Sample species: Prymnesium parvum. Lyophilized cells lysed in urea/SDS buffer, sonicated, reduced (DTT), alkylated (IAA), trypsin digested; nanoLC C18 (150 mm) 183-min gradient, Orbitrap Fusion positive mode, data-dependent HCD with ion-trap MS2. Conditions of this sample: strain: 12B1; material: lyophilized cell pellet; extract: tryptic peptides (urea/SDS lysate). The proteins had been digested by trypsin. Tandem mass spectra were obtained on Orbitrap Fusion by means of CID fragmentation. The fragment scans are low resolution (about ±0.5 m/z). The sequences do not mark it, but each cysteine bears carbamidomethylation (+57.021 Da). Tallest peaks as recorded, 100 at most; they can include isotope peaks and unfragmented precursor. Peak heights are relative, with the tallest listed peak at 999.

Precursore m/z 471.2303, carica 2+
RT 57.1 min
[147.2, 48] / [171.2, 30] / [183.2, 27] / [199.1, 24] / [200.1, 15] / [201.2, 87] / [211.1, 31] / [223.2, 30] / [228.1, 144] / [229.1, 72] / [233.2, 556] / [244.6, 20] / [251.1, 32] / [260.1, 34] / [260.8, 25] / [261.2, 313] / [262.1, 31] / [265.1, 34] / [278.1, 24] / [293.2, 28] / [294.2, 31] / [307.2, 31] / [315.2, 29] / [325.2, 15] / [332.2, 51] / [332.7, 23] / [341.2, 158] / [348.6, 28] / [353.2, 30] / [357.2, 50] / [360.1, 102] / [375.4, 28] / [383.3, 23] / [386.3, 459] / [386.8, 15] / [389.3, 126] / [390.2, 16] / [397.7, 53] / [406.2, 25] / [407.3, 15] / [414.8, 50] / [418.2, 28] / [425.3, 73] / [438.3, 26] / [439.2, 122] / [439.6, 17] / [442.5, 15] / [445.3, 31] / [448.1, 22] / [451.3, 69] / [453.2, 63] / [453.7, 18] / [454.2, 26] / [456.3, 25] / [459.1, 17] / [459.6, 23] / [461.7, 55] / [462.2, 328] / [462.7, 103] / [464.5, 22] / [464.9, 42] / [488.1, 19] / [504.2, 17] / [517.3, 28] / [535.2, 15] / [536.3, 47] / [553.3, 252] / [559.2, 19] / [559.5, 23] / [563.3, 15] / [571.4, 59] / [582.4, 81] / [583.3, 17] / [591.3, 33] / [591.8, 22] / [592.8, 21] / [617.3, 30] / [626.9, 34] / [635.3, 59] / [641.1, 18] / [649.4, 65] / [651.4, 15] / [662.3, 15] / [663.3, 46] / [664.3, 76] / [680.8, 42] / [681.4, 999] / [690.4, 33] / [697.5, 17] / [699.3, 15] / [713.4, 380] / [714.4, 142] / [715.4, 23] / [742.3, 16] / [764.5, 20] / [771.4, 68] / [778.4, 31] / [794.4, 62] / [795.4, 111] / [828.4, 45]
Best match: FLQQM[Oxidation]MK
Assignment confidence: more likely than not, 80%
Alternative assignments: FLQQMM[Oxidation]K (less likely, 20%)
The doubt is over which residue is modified.
Source protein: 40S ribosomal protein S15a (AB1Y20_003160, A0AB34JB22); Species: Prymnesium parvum; Observed mass: 940.446 Da
Peak assignments under the best match:
* 147.2 = y1+
* 233.2 = a2+
* 260.1 = y2-H2O+
* 261.2 = b2+
* 278.1 = y2+
* 341.2 = y5++
* 389.3 = b3+
* 390.2 = b3+ isotope
* 425.3 = y3+
* 462.2 = prec-H2O++
* 517.3 = b4+
* 536.3 = y4-NH3+
* 553.3 = y4+
* 681.4 = y5+
* 778.4 = b6-NH3+
* 794.4 = y6+
* 795.4 = b6+